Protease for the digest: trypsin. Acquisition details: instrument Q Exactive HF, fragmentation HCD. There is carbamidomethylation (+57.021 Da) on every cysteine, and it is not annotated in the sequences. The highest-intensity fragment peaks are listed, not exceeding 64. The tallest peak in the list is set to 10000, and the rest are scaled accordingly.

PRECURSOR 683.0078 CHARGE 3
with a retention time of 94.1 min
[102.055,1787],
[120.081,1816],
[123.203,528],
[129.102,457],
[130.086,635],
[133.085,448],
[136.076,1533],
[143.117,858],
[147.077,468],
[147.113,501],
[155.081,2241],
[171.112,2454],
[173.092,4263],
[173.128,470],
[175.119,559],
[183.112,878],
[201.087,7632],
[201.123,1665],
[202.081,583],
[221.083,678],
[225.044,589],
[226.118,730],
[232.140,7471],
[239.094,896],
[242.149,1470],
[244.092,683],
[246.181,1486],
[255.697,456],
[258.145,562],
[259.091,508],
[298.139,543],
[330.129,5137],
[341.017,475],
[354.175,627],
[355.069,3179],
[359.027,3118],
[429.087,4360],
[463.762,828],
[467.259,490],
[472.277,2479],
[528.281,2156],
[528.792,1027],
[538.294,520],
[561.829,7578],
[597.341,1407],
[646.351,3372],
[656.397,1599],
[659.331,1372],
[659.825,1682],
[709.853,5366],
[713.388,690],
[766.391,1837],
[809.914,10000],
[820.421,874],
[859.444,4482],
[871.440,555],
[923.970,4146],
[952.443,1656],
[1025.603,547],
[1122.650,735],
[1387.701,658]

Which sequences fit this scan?
- AEEVSITFDEGRPVAVN(deam)GR (confident, 98%)

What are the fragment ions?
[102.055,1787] Imm-E,
[120.081,1816] Imm-F,
[123.203,528] ?,
[129.102,457] ?,
[130.086,635] ?,
[133.085,448] ?,
[136.076,1533] ?,
[143.117,858] int. VA-CO,
[147.077,468] ?,
[147.113,501] ?,
[155.081,2241] ?,
[171.112,2454] int. VA,
[173.092,4263] a2,
[173.128,470] int. SI-CO,
[175.119,559] y1,
[183.112,878] int. SI-H2O,
[201.087,7632] b2,
[201.123,1665] int. SI,
[202.081,583] ?,
[221.083,678] ?,
[225.044,589] ?,
[226.118,730] ?,
[232.140,7471] y2,
[239.094,896] ?,
[242.149,1470] ?,
[244.092,683] ?,
[246.181,1486] ?,
[255.697,456] ?,
[258.145,562] ?,
[259.091,508] int. EE,
[298.139,543] ?,
[330.129,5137] b3,
[341.017,475] ?,
[354.175,627] ?,
[355.069,3179] ?,
[359.027,3118] ?,
[429.087,4360] ?,
[463.762,828] y9 2+,
[467.259,490] ?,
[472.277,2479] ?,
[528.281,2156] y10 2+,
[528.792,1027] ?,
[538.294,520] ?,
[561.829,7578] ?,
[597.341,1407] ?,
[646.351,3372] ?,
[656.397,1599] ?,
[659.331,1372] y12 2+,
[659.825,1682] ?,
[709.853,5366] y13 2+,
[713.388,690] y7,
[766.391,1837] y14 2+,
[809.914,10000] y15 2+,
[820.421,874] ?,
[859.444,4482] y16 2+,
[871.440,555] ?,
[923.970,4146] y17 2+,
[952.443,1656] ?,
[1025.603,547] ?,
[1122.650,735] ?,
[1387.701,658] ?

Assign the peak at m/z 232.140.
The peak at m/z 232.140 is the ion y2, which here means the last 2 residues (GR), charge 1+.

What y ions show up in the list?
y1, y2, y7, y9, y10, y12, y13, y14, y15, y16 and y17.

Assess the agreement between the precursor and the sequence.
-0.1 ppm, based on a calculated m/z of 683.0079.

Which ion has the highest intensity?
m/z: 809.914 | Ion: y15 2+ | Description: the last 15 residues (SITFDEGRPVAVNGR), charge 2+